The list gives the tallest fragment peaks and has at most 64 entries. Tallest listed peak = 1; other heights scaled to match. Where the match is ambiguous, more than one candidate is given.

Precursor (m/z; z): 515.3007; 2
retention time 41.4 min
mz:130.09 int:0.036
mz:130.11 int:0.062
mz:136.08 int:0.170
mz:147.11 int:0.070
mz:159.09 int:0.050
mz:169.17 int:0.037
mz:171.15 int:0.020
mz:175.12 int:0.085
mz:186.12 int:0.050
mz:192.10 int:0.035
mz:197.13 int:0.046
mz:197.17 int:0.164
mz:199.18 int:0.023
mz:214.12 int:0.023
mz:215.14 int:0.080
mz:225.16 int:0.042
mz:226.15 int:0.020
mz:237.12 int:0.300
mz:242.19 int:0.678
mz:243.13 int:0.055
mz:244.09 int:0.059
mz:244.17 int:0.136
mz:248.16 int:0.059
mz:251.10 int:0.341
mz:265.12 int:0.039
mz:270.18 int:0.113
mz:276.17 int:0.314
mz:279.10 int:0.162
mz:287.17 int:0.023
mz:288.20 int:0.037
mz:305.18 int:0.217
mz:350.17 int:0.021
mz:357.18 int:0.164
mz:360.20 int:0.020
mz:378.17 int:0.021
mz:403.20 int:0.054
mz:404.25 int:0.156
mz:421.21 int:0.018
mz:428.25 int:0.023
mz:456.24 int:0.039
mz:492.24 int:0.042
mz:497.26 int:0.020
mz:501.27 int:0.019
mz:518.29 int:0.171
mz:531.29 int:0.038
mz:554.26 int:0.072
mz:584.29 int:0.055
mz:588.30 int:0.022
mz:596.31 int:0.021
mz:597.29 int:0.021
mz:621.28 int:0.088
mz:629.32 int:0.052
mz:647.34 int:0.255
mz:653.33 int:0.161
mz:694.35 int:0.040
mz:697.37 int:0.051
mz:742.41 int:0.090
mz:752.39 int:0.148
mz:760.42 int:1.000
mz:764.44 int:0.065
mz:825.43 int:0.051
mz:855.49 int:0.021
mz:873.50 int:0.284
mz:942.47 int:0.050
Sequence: [+57.0215]-VIIENVGTK
Reliability: fairly high, 85%
Lower-ranked matches: none
Modified residues: carbamidomethylation on the N-terminus; Calculated mass: 1028.5866 Da; Bond coverage: 8 of 8; Observed mass: 1028.587 Da
Explained peaks: 130.09 (y1-NH3); 147.11 (y1); 186.12 (internal-NV-CO); 214.12 (internal-NV); 215.14 (internal-IE-CO); 242.19 (a2); 243.13 (internal-IE); 244.09 (internal-EN); 248.16 (y2); 270.18 (b2); 287.17 (y3-H2O); 305.18 (y3); 357.18 (internal-IEN); 404.25 (y4); 428.25 (y8-H2O++); 456.24 (internal-IENV); 501.27 (y5-NH3); 518.29 (y5); 629.32 (y6-H2O); 647.34 (y6); 742.41 (y7-H2O); 760.42 (y7); 855.49 (y8-H2O); 873.50 (y8)

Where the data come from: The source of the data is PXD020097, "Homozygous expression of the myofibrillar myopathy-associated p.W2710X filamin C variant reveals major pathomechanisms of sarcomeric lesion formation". This one is from Mus musculus. Sample details: material: soleus muscle fiber sarcoplasm, laser-microdissected; extract: tryptic digest. The protein sample was treated with trypsin for digestion. Acquisition was done on Q Exactive.